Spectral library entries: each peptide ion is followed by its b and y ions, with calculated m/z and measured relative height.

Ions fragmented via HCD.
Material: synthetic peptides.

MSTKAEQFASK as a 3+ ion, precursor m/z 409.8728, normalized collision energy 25
147.113 : 4 <y1>
219.080 : 4 <b2>
234.145 : 7 <y2>
305.182 : 5 <y3>
452.250 : 7 <y4>
454.745 : 17 <y8^2+>
505.269 : 19 <y9^2+>
541.253 : 6 <b10^2+>
548.785 : 100 <y10^2+>
580.309 : 3 <y5>
709.352 : 6 <y6>
776.361 : 1 <b7>
780.389 : 21 <y7>
908.484 : 5 <y8>

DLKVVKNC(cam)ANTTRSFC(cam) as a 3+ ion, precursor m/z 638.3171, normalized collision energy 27
179.048 : 37 <y1>
229.118 : 8 <b2>
326.117 : 3 <y2>
357.213 : 9 <b3>
399.248 : 2 <b7^2+>
413.149 : 2 <y3>
456.282 : 22 <b4>
479.263 : 2 <b8^2+>
514.781 : 6 <b9^2+>
555.350 : 15 <b5>
558.732 : 2 <y9^2+>
569.250 : 5 <y4>
571.803 : 4 <b10^2+>
615.753 : 2 <y10^2+>
670.298 : 16 <y5>
679.801 : 30 <y11^2+>
683.445 : 1 <b6>
729.335 : 64 <y12^2+>
750.901 : 2 <b13^2+>
771.345 : 25 <y6>
778.869 : 100 <y13^2+>
794.417 : 3 <b14^2+>
842.917 : 43 <y14^2+>
867.951 : 12 <b15^2+>
885.388 : 29 <y7>
956.425 : 11 <y8>
1028.556 : 2 <b9>
1116.456 : 6 <y9>
1230.499 : 6 <y10>
1358.594 : 1 <y11>

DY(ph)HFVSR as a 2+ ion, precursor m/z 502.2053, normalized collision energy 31
175.119 : 21 <y1>
262.151 : 34 <y2>
323.177 : 87 <y5^2+>
359.064 : 6 <b2>
361.219 : 48 <y3>
444.692 : 34 <y6^2+>
496.123 : 42 <b3>
508.288 : 100 <y4>
643.191 : 13 <b4>
645.347 : 27 <y5>
742.260 : 7 <b5>
829.292 : 1 <b6>

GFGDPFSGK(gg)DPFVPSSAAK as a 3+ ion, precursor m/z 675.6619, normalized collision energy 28
147.113 : 2 <y1>
205.097 : 23 <b2>
218.150 : 2 <y2>
262.119 : 11 <b3>
280.656 : 10 <y6^2+>
376.219 : 2 <y4>
377.146 : 21 <b4>
452.250 : 19 <y9^2+>
463.251 : 4 <y5>
474.198 : 3 <b5>
509.764 : 1 <y10^2+>
560.304 : 100 <y6>
561.746 : 1 <b10^2+>
621.267 : 5 <b6>
630.833 : 1 <y11^2+>
659.372 : 22 <y7>
683.807 : 4 <b12^2+>
702.859 : 6 <y13^2+>
708.299 : 5 <b7>
733.341 : 4 <b13^2+>
765.320 : 1 <b8>
776.394 : 4 <y14^2+>
806.441 : 8 <y8>
824.920 : 75 <y15^2+>
882.434 : 4 <y16^2+>
903.493 : 28 <y9>
910.944 : 17 <y17^2+>
1007.458 : 2 <b9>
1018.520 : 9 <y10>
1122.485 : 10 <b10>
1317.680 : 2 <y12>
1366.606 : 2 <b12>
1404.712 : 2 <y13>
1465.675 : 2 <b13>

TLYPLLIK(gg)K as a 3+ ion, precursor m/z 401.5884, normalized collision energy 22
147.113 : 3 <y1>
215.139 : 34 <b2>
251.671 : 5 <y3^2+>
308.213 : 3 <y4^2+>
364.755 : 1 <y5^2+>
378.202 : 13 <b3>
389.251 : 25 <y2>
413.281 : 63 <y6^2+>
475.255 : 16 <b4>
494.813 : 100 <y7^2+>
502.335 : 50 <y3>
588.339 : 20 <b5>
615.419 : 29 <y4>
701.423 : 8 <b6>
728.503 : 16 <y5>
825.556 : 10 <y6>

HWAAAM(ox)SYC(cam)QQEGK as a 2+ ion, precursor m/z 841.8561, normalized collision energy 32
147.113 : 4 <y1>
204.134 : 23 <y2>
324.146 : 100 <b2>
333.177 : 11 <y3>
395.183 : 16 <b3>
461.235 : 8 <y4>
466.220 : 14 <b4>
537.257 : 13 <b5>
589.294 : 5 <y5>
675.771 : 3 <b11^2+>
684.292 : 4 <b6>
749.325 : 17 <y6>
771.324 : 5 <b7>
912.388 : 10 <y7>
934.388 : 6 <b8>
999.420 : 17 <y8>
1094.418 : 6 <b9>
1146.455 : 6 <y9>
1217.493 : 10 <y10>
1222.477 : 7 <b10>
1288.530 : 17 <y11>
1350.535 : 5 <b11>
1359.567 : 33 <y12>
1479.578 : 3 <b12>
1545.646 : 10 <y13>

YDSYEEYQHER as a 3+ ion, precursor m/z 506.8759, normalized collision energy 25
175.119 : 3 <y1>
279.098 : 25 <b2>
304.162 : 4 <y2>
366.130 : 4 <b3>
366.675 : 3 <y5^2+>
431.196 : 5 <y6^2+>
441.220 : 10 <y3>
495.717 : 19 <y7^2+>
569.279 : 7 <y4>
577.249 : 22 <y8^2+>
620.765 : 100 <y9^2+>
678.279 : 69 <y10^2+>
732.342 : 9 <y5>
861.385 : 8 <y6>
990.428 : 8 <y7>

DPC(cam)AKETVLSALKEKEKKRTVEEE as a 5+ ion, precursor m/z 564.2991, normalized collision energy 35
148.060 : 100 <y1>
213.087 : 15 <b2>
277.103 : 4 <y2>
351.150 : 2 <b6^2+>
373.118 : 12 <b3>
401.674 : 5 <b7^2+>
444.155 : 8 <b4>
445.733 : 3 <y7^2+>
509.780 : 6 <y8^2+>
549.309 : 5 <y13^3+>
572.250 : 4 <b5>
572.988 : 6 <y14^3+>
601.999 : 34 <y15^3+>
638.349 : 9 <y10^2+>
639.693 : 32 <y16^3+>
672.716 : 6 <y17^3+>
701.292 : 5 <b6>
702.870 : 10 <y11^2+>
706.399 : 3 <y18^3+>
762.363 : 5 <y6>
766.918 : 12 <y12^2+>
802.340 : 8 <b7>
823.460 : 9 <y13^2+>
858.978 : 9 <y14^2+>
890.458 : 3 <y7>
901.408 : 7 <b8>
902.494 : 21 <y15^2+>
959.036 : 10 <y16^2+>